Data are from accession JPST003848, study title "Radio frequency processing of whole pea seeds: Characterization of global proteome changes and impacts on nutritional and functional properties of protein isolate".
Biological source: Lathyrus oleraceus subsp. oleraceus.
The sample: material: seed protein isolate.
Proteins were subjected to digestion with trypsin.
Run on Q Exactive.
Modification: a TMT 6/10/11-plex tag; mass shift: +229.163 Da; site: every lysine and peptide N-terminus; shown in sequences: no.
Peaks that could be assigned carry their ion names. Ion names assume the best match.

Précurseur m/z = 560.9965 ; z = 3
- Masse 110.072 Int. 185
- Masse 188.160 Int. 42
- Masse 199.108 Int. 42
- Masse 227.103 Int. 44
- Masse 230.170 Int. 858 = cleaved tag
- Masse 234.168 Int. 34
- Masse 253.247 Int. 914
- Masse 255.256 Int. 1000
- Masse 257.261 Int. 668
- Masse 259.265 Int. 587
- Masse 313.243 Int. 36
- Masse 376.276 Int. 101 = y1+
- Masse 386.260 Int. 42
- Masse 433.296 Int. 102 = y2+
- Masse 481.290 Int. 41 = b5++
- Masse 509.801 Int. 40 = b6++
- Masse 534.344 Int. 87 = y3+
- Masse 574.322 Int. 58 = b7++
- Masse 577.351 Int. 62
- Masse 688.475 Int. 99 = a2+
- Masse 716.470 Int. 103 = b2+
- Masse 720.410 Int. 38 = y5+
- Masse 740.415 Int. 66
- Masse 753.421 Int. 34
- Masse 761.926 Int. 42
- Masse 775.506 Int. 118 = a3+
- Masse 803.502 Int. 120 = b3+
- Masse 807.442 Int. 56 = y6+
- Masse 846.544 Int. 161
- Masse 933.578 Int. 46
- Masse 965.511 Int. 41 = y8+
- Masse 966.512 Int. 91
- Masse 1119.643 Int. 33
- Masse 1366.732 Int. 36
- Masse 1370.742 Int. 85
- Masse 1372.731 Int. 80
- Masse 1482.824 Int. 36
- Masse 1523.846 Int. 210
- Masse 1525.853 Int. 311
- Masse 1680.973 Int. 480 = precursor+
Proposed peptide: KESASGETGK (fairly high, 90%)
Molecular formula: C63[13C]12H128N15[15N]3O24
Error: +0.8 ppm
Matched intensity: 32%
Bonds covered: 8 of 9
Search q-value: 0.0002
Taxon: Pisum sativum
Observed mass: 1679.968 Da
Stretches of unproven order: K1-E2